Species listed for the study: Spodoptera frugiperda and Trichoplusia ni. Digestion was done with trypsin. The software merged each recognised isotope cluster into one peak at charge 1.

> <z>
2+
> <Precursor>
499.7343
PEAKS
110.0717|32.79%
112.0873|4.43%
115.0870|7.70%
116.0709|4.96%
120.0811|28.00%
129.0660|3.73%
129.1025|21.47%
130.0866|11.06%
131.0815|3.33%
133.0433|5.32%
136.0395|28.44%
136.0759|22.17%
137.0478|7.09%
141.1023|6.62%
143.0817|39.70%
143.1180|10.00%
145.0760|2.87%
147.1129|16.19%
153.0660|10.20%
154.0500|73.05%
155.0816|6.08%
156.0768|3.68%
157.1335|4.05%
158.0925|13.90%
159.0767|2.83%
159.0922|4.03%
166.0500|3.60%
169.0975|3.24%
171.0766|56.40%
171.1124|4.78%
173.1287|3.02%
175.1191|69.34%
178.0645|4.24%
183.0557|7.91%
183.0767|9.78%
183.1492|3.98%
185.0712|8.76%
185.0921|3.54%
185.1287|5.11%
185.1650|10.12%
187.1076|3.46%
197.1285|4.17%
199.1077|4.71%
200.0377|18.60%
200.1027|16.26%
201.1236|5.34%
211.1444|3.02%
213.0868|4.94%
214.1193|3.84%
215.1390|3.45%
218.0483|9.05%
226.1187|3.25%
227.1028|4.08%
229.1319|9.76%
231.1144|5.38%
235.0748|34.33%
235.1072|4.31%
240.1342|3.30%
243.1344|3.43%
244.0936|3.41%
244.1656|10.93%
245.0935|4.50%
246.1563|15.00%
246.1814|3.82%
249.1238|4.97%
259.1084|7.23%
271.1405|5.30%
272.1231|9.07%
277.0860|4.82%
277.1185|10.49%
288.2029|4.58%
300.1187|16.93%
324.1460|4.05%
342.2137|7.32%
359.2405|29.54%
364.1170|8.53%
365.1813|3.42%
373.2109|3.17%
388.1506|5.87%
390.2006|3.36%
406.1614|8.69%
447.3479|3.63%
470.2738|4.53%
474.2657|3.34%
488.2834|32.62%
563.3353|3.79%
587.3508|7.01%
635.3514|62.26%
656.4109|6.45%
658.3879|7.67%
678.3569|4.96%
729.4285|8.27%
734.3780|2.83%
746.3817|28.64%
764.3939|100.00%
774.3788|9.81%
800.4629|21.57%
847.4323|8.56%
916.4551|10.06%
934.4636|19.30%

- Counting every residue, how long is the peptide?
  It has 8 residues.

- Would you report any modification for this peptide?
  Yes, oxidation on M2.

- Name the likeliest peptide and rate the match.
  * SM(ox)EFELAR, secure, 99%

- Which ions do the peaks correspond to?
  764.3939 → y6
175.1191 → y1
635.3514 → y5
171.0766 → b2-64
235.0748 → b2
488.2834 → y4
359.2405 → y3
746.3817 → y6-18
120.0811 → imm. F
300.1187 → b3-64
246.1563 → y2
158.0925 → y1-17
229.1319 → y2-17
406.1614 → internal-EFE
847.4323 → y7-64
364.1170 → b3
342.2137 → y3-17
388.1506 → internal-EFE-18
470.2738 → y4-18
112.0873 → imm. R-17
390.2006 → internal-FEL